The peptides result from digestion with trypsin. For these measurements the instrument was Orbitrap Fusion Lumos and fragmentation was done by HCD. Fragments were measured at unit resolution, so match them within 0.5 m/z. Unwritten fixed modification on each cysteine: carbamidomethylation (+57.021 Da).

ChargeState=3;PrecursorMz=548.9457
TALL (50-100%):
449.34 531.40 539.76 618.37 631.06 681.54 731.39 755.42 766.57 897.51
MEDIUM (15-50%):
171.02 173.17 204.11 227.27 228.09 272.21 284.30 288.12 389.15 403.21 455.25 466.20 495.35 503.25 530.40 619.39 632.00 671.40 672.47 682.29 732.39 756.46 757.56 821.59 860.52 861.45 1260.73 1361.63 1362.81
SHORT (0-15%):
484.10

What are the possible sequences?
LGITGDDLELYGNHK
Estimated confidence: confident, 99%

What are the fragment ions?
455.25: y4
228.09: y4^2+
618.37: y5
731.39: y6
860.52: y7
1260.73: y11
631.06: y11^2+
766.57: y14^2+
284.30: b3 or y2
672.47: b7 or b13-H2O^2+
681.54: y12^2+ or b13^2+
1361.63: y12 or b13
732.39: y6 iso1
861.45: y7 iso1

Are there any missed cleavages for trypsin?
No site was missed.

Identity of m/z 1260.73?
m/z 1260.73 is y11: the last 11 residues (GDDLELYGNHK), charge 1+.